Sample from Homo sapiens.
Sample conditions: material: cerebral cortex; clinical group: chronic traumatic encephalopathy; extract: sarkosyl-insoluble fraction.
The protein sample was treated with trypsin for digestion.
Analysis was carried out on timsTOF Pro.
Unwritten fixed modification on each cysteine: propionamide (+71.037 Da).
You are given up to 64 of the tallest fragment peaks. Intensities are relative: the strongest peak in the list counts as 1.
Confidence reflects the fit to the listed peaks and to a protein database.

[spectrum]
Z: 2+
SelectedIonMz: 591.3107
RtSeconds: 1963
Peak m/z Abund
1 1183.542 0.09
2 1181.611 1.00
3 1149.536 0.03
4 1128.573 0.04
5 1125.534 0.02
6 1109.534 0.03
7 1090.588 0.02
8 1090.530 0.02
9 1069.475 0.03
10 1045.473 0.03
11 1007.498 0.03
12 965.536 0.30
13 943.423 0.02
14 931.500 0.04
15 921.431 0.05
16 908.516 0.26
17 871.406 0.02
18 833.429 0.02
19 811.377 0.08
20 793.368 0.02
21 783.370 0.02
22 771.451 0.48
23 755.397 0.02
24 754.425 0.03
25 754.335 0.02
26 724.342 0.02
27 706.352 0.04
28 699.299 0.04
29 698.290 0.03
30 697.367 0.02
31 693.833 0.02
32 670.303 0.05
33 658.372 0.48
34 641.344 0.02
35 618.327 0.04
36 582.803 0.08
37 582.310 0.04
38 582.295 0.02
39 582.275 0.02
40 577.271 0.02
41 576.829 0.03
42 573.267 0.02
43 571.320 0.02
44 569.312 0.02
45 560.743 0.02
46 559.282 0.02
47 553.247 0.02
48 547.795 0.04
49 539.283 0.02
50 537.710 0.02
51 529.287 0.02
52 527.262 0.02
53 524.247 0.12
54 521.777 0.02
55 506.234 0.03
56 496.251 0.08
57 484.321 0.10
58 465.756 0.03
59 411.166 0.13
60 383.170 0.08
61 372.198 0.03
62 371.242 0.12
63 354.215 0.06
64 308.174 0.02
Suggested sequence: SEGHLCLPVR
Probability: 99%
Alternative assignments: -
Chemical formula: C50H84N16O15S
Share of listed intensity explained: 78%
Bond coverage: 8 of 9
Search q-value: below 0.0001
Protein: NAD kinase 2, mitochondrial (NADK2, Q4G0N4)
Protein positions: 188-197
Protein's organism: Homo sapiens
Precursor neutral mass: 1180.607 Da
Order not fixed by the main ion series: P8-V9
Marked peaks:
371.242,y3
484.321,y4
658.372,y5
771.451,y6
908.516,y7
965.536,y8
547.795,y9++
411.166,b4
524.247,b5
698.290,b6
811.377,b7
1007.498,b9
354.215,y3-NH3
641.344,y5-NH3
754.425,y6-NH3
539.283,y9-NH3++
506.234,b5-H2O
793.368,b7-H2O
383.170,a4
496.251,a5
670.303,a6
582.310,parent-H2O++
582.803,parent-NH3++
1181.611,parent
308.174,int. GHL